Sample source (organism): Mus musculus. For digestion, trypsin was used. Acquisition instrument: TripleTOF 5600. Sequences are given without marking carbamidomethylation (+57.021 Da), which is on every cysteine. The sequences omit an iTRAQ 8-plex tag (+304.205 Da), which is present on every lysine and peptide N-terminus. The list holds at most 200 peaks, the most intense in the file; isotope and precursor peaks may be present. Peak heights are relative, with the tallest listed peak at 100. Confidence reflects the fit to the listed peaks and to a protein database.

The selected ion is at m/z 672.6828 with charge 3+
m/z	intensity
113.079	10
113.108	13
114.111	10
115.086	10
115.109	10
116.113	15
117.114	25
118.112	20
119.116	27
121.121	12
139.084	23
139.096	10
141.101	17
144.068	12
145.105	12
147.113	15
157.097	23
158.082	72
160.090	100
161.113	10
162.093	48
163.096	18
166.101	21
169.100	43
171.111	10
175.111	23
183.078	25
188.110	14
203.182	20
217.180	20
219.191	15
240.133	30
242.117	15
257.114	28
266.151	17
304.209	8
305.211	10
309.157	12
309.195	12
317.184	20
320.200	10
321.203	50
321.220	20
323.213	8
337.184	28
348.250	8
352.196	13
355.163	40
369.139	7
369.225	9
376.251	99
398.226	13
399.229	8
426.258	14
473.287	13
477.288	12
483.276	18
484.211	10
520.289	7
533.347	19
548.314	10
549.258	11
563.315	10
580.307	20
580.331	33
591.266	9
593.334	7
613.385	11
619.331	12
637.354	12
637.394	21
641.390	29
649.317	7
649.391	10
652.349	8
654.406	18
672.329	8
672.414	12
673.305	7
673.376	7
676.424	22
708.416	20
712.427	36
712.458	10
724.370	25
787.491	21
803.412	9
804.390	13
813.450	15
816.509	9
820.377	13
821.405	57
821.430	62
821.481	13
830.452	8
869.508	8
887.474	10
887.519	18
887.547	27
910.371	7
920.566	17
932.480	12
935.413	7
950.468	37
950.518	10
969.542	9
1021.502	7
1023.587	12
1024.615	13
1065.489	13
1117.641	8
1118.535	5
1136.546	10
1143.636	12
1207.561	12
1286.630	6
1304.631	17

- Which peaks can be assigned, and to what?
  113.108 is reporter; 114.111 is reporter; 115.109 is reporter; 116.113 is reporter; 117.114 is reporter; 118.112 is reporter; 119.116 is reporter; 121.121 is reporter; 240.133 is internal PAA; 266.151 is internal PPA; 305.211 is tag ion; 309.157 is internal PGGP; 337.184 is internal PPAA; 348.250 is a1; 352.196 is y3-NH3; 355.163 is internal PAAD; 369.225 is y3; 376.251 is b1; 483.276 is y5; 580.331 is y6; 641.390 is b4; 712.427 is b5; 724.370 is y8; 803.412 is y9-H2O; 804.390 is y9-NH3; 821.430 is y9; 950.468 is y10; 1065.489 is y11; 1118.535 is y12-H2O; 1136.546 is y12; 1207.561 is y13; 1286.630 is y14-H2O; 1304.631 is y14

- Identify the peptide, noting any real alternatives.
  APPAAPAADEPGSPGGPPR - very high, 99%